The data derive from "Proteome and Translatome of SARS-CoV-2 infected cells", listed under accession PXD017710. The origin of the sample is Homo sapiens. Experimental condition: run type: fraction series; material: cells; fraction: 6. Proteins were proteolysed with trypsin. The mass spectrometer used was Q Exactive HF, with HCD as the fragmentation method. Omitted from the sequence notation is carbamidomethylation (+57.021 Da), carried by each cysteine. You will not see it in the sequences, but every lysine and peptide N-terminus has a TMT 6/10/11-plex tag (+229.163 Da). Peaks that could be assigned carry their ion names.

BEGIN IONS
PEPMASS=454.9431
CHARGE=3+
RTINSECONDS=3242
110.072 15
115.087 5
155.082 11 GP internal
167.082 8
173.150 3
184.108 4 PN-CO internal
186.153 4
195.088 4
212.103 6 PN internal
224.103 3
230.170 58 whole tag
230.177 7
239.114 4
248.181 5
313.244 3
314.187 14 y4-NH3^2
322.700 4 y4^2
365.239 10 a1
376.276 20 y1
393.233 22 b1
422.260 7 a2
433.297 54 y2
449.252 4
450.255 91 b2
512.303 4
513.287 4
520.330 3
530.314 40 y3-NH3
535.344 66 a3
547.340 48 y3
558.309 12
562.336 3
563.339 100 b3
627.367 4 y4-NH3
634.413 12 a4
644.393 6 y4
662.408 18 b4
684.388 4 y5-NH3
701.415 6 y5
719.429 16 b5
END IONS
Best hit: YGLVGPNGK
Match probability: 99%
PTMs: only the fixed ones | Elemental formula: C57[13C]8H105N13[15N]2O16 | Calculated monoisotopic mass: 1361.8073 Da | Share of listed intensity explained: 87% | Bonds covered: 8 of 8 | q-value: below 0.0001 | Protein match: ATP-binding cassette sub-family F member 1 (ABCF1, Q8NE71)